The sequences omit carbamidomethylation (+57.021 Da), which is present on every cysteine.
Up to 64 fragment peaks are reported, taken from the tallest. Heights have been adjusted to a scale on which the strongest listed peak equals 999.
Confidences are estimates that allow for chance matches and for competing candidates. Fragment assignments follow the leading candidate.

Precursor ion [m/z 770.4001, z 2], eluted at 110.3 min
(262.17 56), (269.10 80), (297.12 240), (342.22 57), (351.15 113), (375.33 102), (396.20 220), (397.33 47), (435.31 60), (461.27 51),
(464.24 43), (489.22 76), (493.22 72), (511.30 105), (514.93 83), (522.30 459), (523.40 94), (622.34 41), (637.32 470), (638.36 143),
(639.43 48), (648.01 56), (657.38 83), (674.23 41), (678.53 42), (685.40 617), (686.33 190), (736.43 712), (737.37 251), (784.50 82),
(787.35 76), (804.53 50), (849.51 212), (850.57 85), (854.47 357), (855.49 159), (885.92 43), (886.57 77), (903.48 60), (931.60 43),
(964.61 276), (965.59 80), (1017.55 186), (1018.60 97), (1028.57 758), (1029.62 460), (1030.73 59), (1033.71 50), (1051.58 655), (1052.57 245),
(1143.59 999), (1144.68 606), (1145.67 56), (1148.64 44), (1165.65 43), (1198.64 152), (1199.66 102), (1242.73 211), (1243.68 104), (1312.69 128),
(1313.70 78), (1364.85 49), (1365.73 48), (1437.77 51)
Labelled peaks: 262.17 is y2 | 342.22 is b3 | 375.33 is y3 | 461.27 is a4 | 489.22 is b4 | 522.30 is y4 | 523.40 is y4 iso1 | 637.32 is y5 | 638.36 is y5 iso1 | 648.01 is y11-H2O++ | 674.23 is b6-NH3 | 736.43 is y6 | 737.37 is y6 iso1 | 787.35 is b7-NH3 | 804.53 is b7 | 849.51 is y7 | 850.57 is y7 iso1 | 886.57 is b8-NH3 | 903.48 is b8 | 964.61 is y8 | 965.59 is y8 iso1 | 1051.58 is y9 | 1052.57 is y9 iso1 | 1148.64 is b10-NH3 | 1165.65 is b10 | 1198.64 is y10 | 1199.66 is y10 iso1 | 1312.69 is y11 | 1313.70 is y11 iso1 | 1365.73 is b12
Top candidate: LNNFSDIVDFLSR
Match confidence: high
Other contenders: none
Mods: none | Elemental formula: C69H106N18O22 | Matched intensity: 44% | Bonds covered: 11 of 12 | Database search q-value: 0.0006

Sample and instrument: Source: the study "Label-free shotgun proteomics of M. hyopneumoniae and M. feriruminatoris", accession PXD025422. The study covers Mesomycoplasma hyopneumoniae 232 and Mycoplasma feriruminatoris. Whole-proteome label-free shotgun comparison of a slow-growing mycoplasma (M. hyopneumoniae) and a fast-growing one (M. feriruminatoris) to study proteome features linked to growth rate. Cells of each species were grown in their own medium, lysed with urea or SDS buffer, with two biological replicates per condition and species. The sample: strain: 232; material: cells; medium: Hayflick medium without glucose with 0.5% sodium pyruvate; time: 48 h growth. The enzyme used for digestion was trypsin. These are CID spectra acquired on LTQ Orbitrap Velos. Fragments were measured at unit resolution, so match them within 0.5 m/z.